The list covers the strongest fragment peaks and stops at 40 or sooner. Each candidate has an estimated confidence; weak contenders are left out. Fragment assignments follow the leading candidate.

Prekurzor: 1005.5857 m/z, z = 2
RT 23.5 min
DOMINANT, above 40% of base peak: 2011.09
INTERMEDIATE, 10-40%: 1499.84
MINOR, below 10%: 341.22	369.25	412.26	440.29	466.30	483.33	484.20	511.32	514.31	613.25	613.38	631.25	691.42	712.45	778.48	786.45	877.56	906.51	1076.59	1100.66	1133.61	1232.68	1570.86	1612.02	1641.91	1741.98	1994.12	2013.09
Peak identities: y10 (1076.59) | y11 (1133.61) | y12 (1232.68) | y15 (1499.84) | y16 (1570.86) | y17 (1641.91) | y19++ (906.51) | b4 (369.25) | b5 (440.29) | b6 (511.32) | b9 (778.48) | b10 (877.56) | internal-VAVA (341.22)
Best match: VVAVAAPGLVGPGLTELGHPR 90%
PTMs: none
Calculated mass: 2009.1422 Da
Precursor error: +7.3 ppm
Explained intensity: 26%
Bond coverage: 7 of 20
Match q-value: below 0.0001

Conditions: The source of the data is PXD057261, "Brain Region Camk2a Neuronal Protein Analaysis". Organism of origin: Mus musculus. The sample: extract: BONCAT-labelled protein enrichment (DBCO beads). The proteins underwent trypsin digestion. The instrument used was timsTOF Pro.